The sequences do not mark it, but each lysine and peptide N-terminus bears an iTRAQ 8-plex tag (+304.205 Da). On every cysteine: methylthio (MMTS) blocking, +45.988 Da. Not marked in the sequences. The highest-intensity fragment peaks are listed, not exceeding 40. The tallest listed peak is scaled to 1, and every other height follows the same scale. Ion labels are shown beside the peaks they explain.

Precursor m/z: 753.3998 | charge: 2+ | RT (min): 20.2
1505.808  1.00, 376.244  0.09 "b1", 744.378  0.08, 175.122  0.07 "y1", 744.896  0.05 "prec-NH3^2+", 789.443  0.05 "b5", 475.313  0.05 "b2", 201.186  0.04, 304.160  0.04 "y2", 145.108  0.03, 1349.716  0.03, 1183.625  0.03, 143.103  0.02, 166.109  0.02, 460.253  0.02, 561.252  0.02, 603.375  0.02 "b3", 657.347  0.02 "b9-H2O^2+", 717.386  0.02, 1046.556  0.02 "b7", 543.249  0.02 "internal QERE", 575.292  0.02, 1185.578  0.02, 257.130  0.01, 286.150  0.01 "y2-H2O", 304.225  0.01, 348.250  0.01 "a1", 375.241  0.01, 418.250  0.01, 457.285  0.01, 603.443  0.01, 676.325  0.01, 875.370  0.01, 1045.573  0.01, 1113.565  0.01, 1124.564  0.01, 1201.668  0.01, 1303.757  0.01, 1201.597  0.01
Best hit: AVQADQERER
Probability correct: 0.99
Formula: C54[13C]7H104N21[15N]O22 | Monoisotopic mass: 1504.7901 Da | Precursor error: -3.3 ppm | Matched intensity: 23% | Bond coverage: 7 of 9 | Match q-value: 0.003

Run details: The sample was taken from Homo sapiens. Conditions of this sample: strain: Calu-3; material: cells. The enzyme used for digestion was trypsin. Mass spectrometer: TripleTOF 5600.